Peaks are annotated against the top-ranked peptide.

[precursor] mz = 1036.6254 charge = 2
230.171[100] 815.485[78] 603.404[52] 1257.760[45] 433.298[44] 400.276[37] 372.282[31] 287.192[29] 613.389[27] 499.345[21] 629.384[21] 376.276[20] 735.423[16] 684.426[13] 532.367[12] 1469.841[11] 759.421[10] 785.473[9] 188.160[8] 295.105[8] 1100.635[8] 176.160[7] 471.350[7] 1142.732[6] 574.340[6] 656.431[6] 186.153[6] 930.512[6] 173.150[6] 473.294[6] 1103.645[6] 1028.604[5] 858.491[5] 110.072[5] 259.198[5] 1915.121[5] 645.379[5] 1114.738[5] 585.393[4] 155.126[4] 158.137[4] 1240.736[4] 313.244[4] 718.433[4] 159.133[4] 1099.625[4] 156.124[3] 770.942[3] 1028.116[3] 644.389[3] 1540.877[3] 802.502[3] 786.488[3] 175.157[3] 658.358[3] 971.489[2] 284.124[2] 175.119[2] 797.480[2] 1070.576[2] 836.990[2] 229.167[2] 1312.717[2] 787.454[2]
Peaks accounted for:
ion	m/z
y1 +K[TMT6plex]	376.276
y2 +G	433.298
y3 +V	532.367
y4 +A	603.404
y5 +D	718.433
y6 +P	815.485
y7 +D	930.512
y8^2+ +K[TMT6plex]	644.389
y11^2+ +NAT	787.454
y12^2+ +V	836.990
b1 +[TMT6plex]-G	287.192
b2 +I	400.276
b3 +V	499.345
b4 +N	613.389
b5 +A	684.426
b6 +T	785.473
b7 +K[TMT6plex]	1142.732
b8 +D	1257.760
b8^2+	629.384
b10 +PD	1469.841
b10^2+	735.423
b11 +A	1540.877
b11^2+	770.942
y4-18	585.393
y6-18	797.480
b8-17	1240.736
a1	259.198
a2	372.282
a3	471.350
a5	656.431
a7	1114.738
precursor-17^2+	1028.116
int(PDA)	284.124
int(K[TMT6plex]D)	473.294
int(TK[TMT6plex]D)	574.340
int(ATK[TMT6plex]D)	645.379
intact tag	230.171
Likeliest peptide: [TMT6plex]-GIVNATK[TMT6plex]DPDAVGK[TMT6plex]
Estimated probability: 99%
Modifications: a TMT 6/10/11-plex tag on the N-terminus, a TMT 6/10/11-plex tag on K7 and a TMT 6/10/11-plex tag on K14 | Theoretical neutral mass: 2071.2246 Da | Precursor error: +5.6 ppm | Cleavages seen: 13 of 13 | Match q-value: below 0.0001 | Taxon: Mus musculus | Stretches of unproven order: none

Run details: The material is from Mus musculus. Sample details: material: skeletal muscle. Proteins were proteolysed with trypsin. Data acquired on Q Exactive HF.